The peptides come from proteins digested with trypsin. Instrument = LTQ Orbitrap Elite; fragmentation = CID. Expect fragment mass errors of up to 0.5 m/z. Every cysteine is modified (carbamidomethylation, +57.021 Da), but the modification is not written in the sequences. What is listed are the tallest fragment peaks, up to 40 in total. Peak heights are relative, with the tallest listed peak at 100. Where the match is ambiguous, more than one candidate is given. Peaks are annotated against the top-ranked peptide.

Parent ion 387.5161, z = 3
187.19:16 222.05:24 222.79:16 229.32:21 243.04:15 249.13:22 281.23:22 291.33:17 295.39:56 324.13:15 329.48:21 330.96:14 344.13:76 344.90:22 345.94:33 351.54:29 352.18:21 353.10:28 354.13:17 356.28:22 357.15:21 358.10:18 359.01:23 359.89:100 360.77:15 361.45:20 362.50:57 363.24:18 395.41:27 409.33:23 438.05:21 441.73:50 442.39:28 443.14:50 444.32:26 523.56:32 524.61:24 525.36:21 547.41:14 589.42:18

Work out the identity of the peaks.
243.04 -> y2 +SH; 344.13 -> y3 +T; 443.14 -> y4 +V; 187.19 -> b2 +AD; 324.13 -> b3 +H; 295.39 -> b6^2+ +PPA; 359.89 -> b7^2+ +E; 409.33 -> b8^2+ +V

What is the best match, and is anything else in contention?
ADHPPAEVTSH
How sure: 98%

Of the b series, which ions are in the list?
b2, b3, b6, b7 and b8.

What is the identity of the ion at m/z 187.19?
That's b2 at m/z 187.19, in other words the first 2 residues (AD), charge 1+.

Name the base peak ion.
The peak at m/z 359.89 is the ion b7^2+, which here means the first 7 residues (ADHPPAE), charge 2+.